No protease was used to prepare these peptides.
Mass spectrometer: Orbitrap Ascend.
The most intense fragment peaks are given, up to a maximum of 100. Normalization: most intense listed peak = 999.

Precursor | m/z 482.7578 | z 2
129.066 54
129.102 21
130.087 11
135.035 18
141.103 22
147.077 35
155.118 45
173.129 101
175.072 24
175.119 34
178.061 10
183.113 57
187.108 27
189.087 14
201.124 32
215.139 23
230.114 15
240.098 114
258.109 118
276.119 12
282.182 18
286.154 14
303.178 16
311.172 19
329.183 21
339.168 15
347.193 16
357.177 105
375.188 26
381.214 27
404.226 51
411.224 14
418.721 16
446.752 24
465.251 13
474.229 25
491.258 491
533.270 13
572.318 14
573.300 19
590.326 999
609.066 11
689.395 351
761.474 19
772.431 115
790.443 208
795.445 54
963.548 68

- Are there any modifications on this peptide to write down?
  No, nothing to report.

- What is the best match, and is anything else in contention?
  SSTVVSTQR - near certain, 99%

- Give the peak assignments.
  147.077	a2
173.129	internal TV-CO
175.072	b2
175.119	y1
183.113	internal TV-H2O
187.108	internal VS
189.087	internal ST
201.124	internal TV
230.114	internal TQ
258.109	b3-H2O
276.119	b3
286.154	y2-NH3
303.178	y2
347.193	a4
357.177	b4-H2O
375.188	b4
404.226	y3
474.229	y4-NH3
491.258	y4
572.318	y5-H2O
573.300	y5-NH3
590.326	y5
689.395	y6
772.431	y7-H2O
790.443	y7

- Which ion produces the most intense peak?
  m/z 590.326: y5, the last 5 residues (VSTQR), charge 1+.

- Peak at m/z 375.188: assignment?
  Peak m/z 375.188 -> b4: the first 4 residues (SSTV), charge 1+.